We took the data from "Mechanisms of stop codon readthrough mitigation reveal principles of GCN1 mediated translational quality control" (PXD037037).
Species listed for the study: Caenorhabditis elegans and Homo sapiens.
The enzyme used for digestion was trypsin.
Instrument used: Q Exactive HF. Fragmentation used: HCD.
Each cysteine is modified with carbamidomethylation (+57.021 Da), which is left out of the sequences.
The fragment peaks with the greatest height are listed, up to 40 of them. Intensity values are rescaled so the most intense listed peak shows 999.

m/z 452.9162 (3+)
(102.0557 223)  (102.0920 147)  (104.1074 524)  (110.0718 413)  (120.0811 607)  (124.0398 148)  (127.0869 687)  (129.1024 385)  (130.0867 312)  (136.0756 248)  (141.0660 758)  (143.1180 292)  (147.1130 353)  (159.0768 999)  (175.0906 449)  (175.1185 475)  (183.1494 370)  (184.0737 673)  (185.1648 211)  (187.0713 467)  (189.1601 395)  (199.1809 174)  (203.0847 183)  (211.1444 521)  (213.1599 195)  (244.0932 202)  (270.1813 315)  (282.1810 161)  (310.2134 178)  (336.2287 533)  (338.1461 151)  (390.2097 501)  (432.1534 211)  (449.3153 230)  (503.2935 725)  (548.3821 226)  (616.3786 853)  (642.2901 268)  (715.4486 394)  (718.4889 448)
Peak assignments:
y1 +R 175.1185
y3 +TN 390.2097
y4 +L 503.2935
y5 +L 616.3786
y6 +V 715.4486
b2 +AM 203.0847
b5 +GGD 432.1534
b7 +PL 642.2901
a2 175.0906
int(PLV) 310.2134
Best hit: AMGGDPLVLLTNR [0.99]
Modifications: none; Molecular formula: C58H101N17O18S; Calculated mass: 1355.7231 Da; Bonds covered: 7 of 12; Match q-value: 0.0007; Species: Caenorhabditis elegans; Neutral mass: 1355.727 Da; Order not shown by the fragments: A1-M2, G3-D5, P6-L7, T11-N12